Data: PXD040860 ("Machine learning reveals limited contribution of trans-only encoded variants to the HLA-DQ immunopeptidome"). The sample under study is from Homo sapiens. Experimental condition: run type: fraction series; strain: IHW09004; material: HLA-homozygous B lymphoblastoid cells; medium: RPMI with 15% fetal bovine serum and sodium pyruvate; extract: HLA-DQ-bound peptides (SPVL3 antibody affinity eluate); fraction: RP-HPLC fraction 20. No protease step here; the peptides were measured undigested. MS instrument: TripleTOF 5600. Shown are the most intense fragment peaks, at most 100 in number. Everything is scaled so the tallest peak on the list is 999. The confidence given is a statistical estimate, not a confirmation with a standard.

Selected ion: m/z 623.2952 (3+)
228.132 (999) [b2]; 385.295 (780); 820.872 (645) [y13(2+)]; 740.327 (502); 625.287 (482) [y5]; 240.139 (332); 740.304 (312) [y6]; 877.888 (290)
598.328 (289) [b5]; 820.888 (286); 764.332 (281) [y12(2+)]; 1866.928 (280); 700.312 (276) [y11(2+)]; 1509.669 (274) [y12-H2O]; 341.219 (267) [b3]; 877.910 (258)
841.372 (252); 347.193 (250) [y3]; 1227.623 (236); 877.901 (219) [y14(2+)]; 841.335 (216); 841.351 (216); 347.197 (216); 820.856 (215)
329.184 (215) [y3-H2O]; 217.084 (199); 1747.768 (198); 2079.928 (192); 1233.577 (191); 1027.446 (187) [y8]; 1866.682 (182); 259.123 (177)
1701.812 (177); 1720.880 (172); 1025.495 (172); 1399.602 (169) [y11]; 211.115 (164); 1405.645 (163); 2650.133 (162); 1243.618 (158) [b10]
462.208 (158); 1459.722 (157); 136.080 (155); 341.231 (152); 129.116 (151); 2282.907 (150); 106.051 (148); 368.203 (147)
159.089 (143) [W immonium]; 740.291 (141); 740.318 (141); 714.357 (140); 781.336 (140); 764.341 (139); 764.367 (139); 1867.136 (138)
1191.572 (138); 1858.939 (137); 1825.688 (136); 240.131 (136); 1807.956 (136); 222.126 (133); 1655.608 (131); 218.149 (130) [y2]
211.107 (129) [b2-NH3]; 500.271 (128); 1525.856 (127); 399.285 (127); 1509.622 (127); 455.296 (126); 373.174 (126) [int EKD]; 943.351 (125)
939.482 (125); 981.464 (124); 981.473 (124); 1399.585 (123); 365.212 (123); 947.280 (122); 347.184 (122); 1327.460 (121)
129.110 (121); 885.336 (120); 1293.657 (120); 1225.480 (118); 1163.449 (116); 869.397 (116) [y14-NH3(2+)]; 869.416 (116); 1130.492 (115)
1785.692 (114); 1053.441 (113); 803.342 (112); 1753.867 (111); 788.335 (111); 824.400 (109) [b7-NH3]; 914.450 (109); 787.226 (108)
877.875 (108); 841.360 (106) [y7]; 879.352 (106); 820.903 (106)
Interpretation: INLQEKDWTDYDEKA [near certain, 99%]
Formula: C82H122N20O30
Precursor mass error: +0.1 ppm
Intensity explained: 31%
Bonds covered: 11 of 14
Protein's organism: Homo sapiens
Neutral mass: 1866.864 Da
Order taken from the database: K6-D7, Y11-D12, K14-A15